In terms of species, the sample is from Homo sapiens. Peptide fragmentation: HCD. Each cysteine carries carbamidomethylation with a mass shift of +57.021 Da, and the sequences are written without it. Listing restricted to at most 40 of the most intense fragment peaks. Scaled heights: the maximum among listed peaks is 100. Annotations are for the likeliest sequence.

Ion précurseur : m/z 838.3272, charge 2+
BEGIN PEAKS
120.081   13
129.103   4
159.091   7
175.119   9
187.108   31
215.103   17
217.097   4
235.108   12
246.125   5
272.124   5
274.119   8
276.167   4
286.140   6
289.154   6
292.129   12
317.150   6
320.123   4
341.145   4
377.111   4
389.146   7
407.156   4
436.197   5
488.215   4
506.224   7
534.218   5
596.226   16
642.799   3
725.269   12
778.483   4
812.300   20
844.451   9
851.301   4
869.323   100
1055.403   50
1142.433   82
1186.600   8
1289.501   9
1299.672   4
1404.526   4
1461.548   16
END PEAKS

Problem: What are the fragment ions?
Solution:
175.119 y1 +R
276.167 y2 +T
436.197 y3 +C
596.226 y4 +C
725.269 y5 +E
812.300 y6 +S
869.323 y7 +G
1055.403 y8 +W
1142.433 y9 +S
1289.501 y10 +F
1404.526 y11 +N[+0.9840]
1461.548 y12 +G
215.103 b2 +DV
272.124 b3 +G
534.218 b5 +N[+0.9840]F
187.108 a2
506.224 a5
217.097 FS-H2O internal
235.108 FS internal
246.125 SW-CO internal
274.119 SW internal
320.123 GN[+0.9840]F internal
377.111 SEC internal
407.156 GN[+0.9840]FS internal
120.081 imm. F
159.091 imm. W

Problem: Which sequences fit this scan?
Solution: DVGN[+0.9840]FSWGSECCTR
Chance of being right: 99%

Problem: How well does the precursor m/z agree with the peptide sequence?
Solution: Error in ppm: -0.2 (calculated m/z 838.3274).

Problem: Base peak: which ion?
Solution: The m/z 869.323 peak is y7, meaning the last 7 residues (GSECCTR), charge 1+.

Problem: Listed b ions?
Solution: b2, b3 and b5.